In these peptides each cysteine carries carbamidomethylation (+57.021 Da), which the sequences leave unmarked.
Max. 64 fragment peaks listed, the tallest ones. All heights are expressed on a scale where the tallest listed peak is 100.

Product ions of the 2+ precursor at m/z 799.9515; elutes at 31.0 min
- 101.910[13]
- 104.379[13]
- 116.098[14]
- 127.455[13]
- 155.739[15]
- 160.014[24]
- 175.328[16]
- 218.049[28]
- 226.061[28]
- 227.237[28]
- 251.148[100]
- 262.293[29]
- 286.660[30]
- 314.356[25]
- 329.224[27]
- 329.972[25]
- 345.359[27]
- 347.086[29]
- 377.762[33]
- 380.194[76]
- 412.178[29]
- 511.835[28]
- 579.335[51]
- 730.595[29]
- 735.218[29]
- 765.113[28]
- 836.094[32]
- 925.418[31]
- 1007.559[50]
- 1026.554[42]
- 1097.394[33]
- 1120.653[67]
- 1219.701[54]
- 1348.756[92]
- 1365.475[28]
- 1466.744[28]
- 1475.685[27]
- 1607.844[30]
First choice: LHEVLTEVVPIHGR
Confidence: 0.90
Calculated monoisotopic mass: 1597.8940 Da
Measured neutral mass: 1597.888 Da
Interpreted peaks: b2 = 251.148, b3 = 380.194, y5 = 579.335, y9 = 1007.559, y10 = 1120.653, y11 = 1219.701, y12 = 1348.756

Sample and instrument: The sample: run type: standard. The experiment used HCD for fragmentation. Source: synthetic peptides.